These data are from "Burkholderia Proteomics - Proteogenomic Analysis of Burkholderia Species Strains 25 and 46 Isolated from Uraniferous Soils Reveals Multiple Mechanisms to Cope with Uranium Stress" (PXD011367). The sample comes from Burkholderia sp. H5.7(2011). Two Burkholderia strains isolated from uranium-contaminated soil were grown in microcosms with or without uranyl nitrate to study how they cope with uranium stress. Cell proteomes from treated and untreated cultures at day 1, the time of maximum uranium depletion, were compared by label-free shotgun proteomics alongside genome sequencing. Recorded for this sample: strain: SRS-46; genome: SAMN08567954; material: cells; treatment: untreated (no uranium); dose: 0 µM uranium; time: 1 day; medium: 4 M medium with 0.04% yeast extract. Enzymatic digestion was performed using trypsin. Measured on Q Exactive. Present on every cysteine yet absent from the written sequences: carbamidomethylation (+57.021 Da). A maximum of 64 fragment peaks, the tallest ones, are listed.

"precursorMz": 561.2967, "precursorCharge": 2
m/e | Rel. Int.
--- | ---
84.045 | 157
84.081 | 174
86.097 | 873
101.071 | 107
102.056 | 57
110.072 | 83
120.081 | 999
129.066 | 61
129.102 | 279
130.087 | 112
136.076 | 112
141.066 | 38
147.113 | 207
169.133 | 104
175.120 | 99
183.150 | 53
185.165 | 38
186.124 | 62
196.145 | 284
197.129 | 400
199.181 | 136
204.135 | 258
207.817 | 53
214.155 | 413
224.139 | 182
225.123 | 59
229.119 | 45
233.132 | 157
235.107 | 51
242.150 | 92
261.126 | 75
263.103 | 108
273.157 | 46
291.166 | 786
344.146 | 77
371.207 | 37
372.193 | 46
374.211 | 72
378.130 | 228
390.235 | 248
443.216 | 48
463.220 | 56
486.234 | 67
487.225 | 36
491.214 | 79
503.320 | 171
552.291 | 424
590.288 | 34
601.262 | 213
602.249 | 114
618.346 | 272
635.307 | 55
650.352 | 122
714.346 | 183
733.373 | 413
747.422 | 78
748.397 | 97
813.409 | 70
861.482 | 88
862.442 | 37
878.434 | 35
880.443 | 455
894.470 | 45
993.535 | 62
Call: QLFDDLVSGK - high, 99%
Modifications: none; Calculated mass: 1120.5764 Da; Error: +2.1 ppm; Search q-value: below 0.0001; Observed mass: 1120.579 Da
Ions assigned:
84.045  immonium Q-NH3
84.081  immonium K-NH3
86.097  immonium L/I
101.071  a1+
120.081  immonium F
129.102  y1-H2O+
130.087  y1-NH3+
147.113  y1+
186.124  y2-H2O+
204.135  y2+
214.155  a2+
224.139  b2-H2O+
225.123  b2-NH3+
229.119  int(DL)
235.107  int(FD-CO)
242.150  b2+
263.103  int(FD)
273.157  y3-H2O+
291.166  y3+
344.146  int(DDL)
371.207  b3-H2O+
372.193  b3-NH3+
378.130  int(FDD)
390.235  y4+
443.216  int(DDLV)
486.234  b4-H2O+
491.214  int(LFDD)
503.320  y5+
552.291  parent-H2O++
601.262  b5-H2O+
602.249  b5-NH3+
618.346  y6+
714.346  b6-H2O+
733.373  y7+
813.409  b7-H2O+
880.443  y8+
993.535  y9+